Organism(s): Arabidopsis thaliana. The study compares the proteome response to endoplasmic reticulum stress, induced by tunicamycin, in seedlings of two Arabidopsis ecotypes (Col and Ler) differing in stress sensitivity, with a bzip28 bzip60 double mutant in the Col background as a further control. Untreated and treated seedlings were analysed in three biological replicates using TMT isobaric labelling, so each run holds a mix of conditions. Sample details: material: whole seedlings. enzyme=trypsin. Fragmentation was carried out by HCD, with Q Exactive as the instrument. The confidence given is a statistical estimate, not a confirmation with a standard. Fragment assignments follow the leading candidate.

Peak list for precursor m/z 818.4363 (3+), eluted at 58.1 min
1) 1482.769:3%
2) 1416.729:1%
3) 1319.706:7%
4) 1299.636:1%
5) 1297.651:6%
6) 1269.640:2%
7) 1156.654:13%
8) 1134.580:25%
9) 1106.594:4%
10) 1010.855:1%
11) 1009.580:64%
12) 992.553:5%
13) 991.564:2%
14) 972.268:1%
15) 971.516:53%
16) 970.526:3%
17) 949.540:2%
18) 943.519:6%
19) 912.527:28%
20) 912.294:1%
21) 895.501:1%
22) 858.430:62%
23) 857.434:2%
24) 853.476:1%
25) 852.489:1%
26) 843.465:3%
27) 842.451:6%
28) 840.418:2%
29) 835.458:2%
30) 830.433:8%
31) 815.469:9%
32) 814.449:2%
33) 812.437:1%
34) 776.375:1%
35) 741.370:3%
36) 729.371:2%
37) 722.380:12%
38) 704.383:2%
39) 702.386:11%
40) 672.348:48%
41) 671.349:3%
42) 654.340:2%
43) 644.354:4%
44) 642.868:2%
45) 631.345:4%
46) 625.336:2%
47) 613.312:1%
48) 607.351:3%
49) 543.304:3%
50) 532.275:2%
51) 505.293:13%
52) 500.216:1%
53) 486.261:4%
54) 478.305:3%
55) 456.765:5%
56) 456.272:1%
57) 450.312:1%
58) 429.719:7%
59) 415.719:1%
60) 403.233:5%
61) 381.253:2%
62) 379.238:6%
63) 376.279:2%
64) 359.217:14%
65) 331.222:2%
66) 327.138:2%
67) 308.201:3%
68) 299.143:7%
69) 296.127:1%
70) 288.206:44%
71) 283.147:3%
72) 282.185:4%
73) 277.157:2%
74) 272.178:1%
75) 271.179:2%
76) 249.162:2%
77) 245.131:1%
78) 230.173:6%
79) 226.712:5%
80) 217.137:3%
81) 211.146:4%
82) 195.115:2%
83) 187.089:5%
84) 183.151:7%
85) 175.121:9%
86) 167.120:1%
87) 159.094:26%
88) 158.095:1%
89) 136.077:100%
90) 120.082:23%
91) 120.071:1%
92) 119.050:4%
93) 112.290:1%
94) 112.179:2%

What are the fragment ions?
ion	m/z
immonium F	120.082
immonium Y	136.077
y1-NH3	158.095
immonium W	159.094
int. PP-CO	167.120
y1	175.121
int. PL-CO	183.151
int. PP	195.115
int. PL	211.146
int. FP-CO	217.137
intact tag	230.173
int. FP	245.131
int. LY-CO	249.162
y2-NH3	271.179
int. LY	277.157
int. PLA	282.185
y2	288.206
int. YY-CO	299.143
int. PPL	308.201
int. YY	327.138
a1	331.222
b1	359.217
int. PPLA	379.238
int. PLAV	381.253
y3	403.233
b2	456.272
y8++	456.765
int. PPLAV	478.305
int. PSEW	500.216
y9++	505.293
y4	532.275
b3	543.304
int. PPLAVE	607.351
int. PSEWL	613.312
int. PLAVED	625.336
y5	631.345
a4	644.354
b4-H2O	654.340
b4	672.348
y6	702.386
int. PSEWLY	776.375
p-H2O+++	812.437
y7	815.469
a5	830.433
b5-H2O	840.418
b5	858.430
y8-NH3	895.501
y8	912.527
a6	943.519
b6	971.516
y9-H2O	991.564
y9-NH3	992.553
y9	1009.580
a7	1106.594
b7	1134.580
y10	1156.654
a8	1269.640
b8	1297.651
y11	1319.706
y12	1482.769

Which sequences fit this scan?
[TMT6plex]-EPSEWLYYFPPLAVEDLR (very high)